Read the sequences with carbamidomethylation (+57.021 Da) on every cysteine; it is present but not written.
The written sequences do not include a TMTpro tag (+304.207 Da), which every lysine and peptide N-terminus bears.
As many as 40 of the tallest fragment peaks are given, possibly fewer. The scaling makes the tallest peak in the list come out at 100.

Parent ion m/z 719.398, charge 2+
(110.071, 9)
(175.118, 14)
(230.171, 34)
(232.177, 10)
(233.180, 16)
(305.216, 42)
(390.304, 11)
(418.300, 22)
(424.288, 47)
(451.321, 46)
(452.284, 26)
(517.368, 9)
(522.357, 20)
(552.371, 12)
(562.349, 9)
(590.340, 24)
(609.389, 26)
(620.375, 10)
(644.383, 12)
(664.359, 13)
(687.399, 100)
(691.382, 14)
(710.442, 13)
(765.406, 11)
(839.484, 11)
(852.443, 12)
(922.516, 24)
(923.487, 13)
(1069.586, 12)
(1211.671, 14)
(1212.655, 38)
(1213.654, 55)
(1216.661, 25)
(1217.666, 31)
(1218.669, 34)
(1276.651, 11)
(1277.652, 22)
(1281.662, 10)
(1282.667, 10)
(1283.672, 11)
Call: FM[Oxidation]ETSAK [99%]
Modified residues: oxidation on M2; Formula: C51[13C]14H106N10[15N]4O19S; Cleavages seen: 6 of 6; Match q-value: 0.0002; Precursor neutral mass: 1436.781 Da; Order not shown by the fragments: none
Explained peaks:
tag ion 305.216
a1 424.288
y1 451.321
b1 452.284
y2 522.357
y3 609.389
precursor-CH4SO 2+ 687.399
y4 710.442
y5 839.484
b5-CH4SO 852.443
y6-CH4SO 922.516
b6-CH4SO 923.487

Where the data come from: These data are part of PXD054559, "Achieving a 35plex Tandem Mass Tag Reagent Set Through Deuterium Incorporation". organism=Homo sapiens. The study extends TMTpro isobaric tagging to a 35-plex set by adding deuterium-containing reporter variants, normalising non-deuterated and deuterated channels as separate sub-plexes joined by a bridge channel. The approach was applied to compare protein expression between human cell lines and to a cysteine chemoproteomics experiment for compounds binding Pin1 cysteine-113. Recorded for this sample: material: cells. Digestion of the proteins employed trypsin. Fragmentation technique: HCD.